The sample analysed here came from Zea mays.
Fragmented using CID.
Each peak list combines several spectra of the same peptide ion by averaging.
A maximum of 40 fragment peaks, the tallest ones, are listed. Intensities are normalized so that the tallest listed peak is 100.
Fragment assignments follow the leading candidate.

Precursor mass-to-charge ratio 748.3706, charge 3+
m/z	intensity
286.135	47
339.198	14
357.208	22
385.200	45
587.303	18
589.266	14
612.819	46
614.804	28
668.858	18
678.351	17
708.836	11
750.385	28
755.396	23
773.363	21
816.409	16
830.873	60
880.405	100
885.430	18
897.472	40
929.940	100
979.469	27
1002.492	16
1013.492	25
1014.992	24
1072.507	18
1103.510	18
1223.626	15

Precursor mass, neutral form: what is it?
Neutral mass = 3 × (m/z − 1.00728) = 2242.090 Da.

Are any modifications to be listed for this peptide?
Affirmative: carbamidomethylation on C19.

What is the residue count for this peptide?
Number of residues: 22.

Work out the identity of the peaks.
mz,ion
589.266,y6
1103.510,y11
708.836,y14²⁺
773.363,y15²⁺
830.873,y16²⁺
880.405,y17²⁺
929.940,y18²⁺
979.469,y19²⁺
1014.992,y20²⁺
1072.507,y21²⁺
286.135,b3
385.200,b4
357.208,a4

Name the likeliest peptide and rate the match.
VDAVVVDEEAIGSVDRPGC(cam)GAK
Reliability: very strong, 99%
Close rivals: -

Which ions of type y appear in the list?
y6, y11, y14, y15, y16, y17, y18, y19, y20 and y21.